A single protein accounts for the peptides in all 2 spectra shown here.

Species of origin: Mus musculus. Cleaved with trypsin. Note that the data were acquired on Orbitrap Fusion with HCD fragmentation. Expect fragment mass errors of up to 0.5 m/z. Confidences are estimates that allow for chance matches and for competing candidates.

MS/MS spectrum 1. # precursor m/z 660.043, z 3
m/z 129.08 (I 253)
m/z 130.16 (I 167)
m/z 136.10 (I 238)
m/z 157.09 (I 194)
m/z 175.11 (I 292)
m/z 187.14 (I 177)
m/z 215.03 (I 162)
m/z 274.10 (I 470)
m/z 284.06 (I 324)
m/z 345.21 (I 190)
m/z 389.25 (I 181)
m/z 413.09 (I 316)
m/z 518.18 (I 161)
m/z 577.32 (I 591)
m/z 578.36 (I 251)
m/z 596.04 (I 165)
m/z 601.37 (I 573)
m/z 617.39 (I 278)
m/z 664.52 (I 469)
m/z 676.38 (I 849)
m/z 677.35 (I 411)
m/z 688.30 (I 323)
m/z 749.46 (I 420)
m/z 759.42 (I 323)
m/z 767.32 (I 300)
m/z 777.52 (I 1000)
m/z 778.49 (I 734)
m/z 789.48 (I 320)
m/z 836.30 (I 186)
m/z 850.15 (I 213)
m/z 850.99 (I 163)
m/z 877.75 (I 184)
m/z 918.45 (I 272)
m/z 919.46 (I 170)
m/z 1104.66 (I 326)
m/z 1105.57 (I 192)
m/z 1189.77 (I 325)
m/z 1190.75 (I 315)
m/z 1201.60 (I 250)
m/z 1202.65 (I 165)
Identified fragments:
  175.11 y1+
  345.21 y3+
  577.32 y5+
  676.38 y6+
  789.48 y7+
  918.45 y8+
  1104.66 y10+
  1201.60 y11+
  601.37 y11++
  664.52 b6+
  777.52 b7+
  389.25 b7++
  1189.77 b11+
  157.09 y1-H2O+
  578.36 y5+ iso1
  677.35 y6+ iso1
  919.46 y8+ iso1
  1105.57 y10+ iso1
  1202.65 y11+ iso1
Top hit: ILRPALLPGEEIVCEGLR (confident, 99%)

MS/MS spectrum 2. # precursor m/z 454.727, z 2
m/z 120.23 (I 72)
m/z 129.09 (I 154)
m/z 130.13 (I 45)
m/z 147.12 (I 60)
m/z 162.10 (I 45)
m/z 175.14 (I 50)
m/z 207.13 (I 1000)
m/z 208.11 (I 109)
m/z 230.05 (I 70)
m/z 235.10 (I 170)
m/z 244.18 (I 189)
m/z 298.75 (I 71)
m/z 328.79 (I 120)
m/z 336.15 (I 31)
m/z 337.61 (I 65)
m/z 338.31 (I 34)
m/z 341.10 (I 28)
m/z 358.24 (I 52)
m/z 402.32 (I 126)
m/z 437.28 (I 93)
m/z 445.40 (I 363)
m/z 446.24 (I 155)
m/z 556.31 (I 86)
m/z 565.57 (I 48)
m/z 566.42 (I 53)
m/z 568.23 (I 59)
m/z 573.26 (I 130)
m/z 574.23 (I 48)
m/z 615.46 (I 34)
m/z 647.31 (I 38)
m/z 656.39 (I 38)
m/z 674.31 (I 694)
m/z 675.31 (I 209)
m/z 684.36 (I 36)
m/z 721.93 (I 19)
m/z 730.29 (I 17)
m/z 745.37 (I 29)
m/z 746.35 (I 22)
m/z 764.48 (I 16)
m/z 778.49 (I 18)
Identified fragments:
  147.12 y1+
  244.18 y2+
  358.24 y3+
  573.26 y5+
  674.31 y6+
  337.61 y6++
  235.10 b2+
  336.15 b3+
  129.09 y1-H2O+
  341.10 y3-NH3+
  556.31 y5-NH3+
  656.39 y6-H2O+
  328.79 y6-H2O++
  402.32 y7-H2O++
  647.31 b6-H2O+
  745.37 b7-NH3+
  207.13 a2+
  120.23 imm. F
  574.23 y5+ iso1
  675.31 y6+ iso1
Top hit: SFTQSNPK (confident, 99%)

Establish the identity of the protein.
Myotubularin-related protein 13 (Sbf2, E9PXF8).